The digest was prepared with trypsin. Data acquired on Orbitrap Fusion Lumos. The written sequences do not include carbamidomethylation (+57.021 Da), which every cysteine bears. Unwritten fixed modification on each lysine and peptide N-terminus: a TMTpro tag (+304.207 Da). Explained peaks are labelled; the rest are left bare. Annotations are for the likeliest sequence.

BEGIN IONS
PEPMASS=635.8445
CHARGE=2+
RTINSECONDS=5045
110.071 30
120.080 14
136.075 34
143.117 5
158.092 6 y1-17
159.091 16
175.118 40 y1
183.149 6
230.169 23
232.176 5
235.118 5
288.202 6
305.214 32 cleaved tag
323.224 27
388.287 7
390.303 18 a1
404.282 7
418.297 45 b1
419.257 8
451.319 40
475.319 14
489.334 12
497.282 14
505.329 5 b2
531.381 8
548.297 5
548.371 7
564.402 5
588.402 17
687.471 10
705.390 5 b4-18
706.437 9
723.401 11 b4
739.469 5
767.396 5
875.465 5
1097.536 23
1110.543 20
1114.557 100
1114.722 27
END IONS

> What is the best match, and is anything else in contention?
LSMSLMER
Confidence: fairly high

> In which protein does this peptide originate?
Nucleoporin NUP188 (Nup188, Q6ZQH8), residues 1399 to 1406.

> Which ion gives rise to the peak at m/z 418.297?
Identity of m/z 418.297: b1 - the first residue (L), charge 1+.

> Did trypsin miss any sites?
There are none.

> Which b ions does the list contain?
b1, b2 and b4.